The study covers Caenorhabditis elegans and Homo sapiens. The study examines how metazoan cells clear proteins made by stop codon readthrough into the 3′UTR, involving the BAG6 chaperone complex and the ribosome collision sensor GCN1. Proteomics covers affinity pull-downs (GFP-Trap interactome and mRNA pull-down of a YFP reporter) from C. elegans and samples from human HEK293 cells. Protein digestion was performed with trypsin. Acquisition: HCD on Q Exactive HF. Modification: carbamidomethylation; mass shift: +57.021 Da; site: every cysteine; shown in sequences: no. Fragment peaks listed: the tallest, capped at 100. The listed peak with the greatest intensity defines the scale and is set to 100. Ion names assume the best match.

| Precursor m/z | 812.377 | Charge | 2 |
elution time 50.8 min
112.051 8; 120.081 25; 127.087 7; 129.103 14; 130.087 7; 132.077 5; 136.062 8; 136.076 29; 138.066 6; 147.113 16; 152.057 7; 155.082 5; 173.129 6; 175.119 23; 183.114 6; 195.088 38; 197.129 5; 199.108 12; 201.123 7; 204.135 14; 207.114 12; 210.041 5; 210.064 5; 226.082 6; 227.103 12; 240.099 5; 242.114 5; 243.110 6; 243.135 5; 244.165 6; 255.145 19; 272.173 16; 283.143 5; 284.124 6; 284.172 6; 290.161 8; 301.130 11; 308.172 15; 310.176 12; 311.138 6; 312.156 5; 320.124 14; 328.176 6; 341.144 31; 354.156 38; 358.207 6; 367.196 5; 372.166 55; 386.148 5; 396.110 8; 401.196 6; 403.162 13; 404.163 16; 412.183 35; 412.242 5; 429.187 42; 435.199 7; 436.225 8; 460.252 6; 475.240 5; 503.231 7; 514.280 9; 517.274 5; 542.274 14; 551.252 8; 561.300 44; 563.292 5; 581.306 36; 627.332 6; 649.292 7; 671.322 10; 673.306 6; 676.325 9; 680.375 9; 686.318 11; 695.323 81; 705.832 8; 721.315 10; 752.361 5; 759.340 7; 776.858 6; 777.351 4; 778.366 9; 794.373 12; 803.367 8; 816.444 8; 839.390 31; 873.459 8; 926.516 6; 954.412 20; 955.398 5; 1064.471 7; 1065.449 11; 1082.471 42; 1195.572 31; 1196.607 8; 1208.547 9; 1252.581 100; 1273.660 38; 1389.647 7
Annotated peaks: 175.12 (y1), 272.17 (y2), 460.25 (y4), 561.30 (y5), 676.33 (y6), 839.39 (y7), 954.41 (y8), 1082.47 (y9), 1195.57 (y10), 1252.58 (y11), 1389.65 (y12), 695.32 (y12++), 776.86 (y13++), 372.17 (b3), 429.19 (b4), 542.27 (b5), 255.15 (y2-NH3), 1064.47 (y9-H2O), 1065.45 (y9-NH3), 686.32 (y12-H2O++), 354.16 (b3-H2O), 207.11 (a2), 401.20 (a4), 514.28 (a5), 803.37 (precursor-H2O++), 195.09 (int HG), 199.11 (int TP), 301.13 (int YH), 308.17 (int HGI), 136.08 (imm. Y)
Possible peptides:
1. AYHGIQDYDTSTPR 0.99
Calculated mass: 1622.7325 Da
Explained intensity: 54%
Bonds covered: 12 of 13
Neutral mass: 1622.739 Da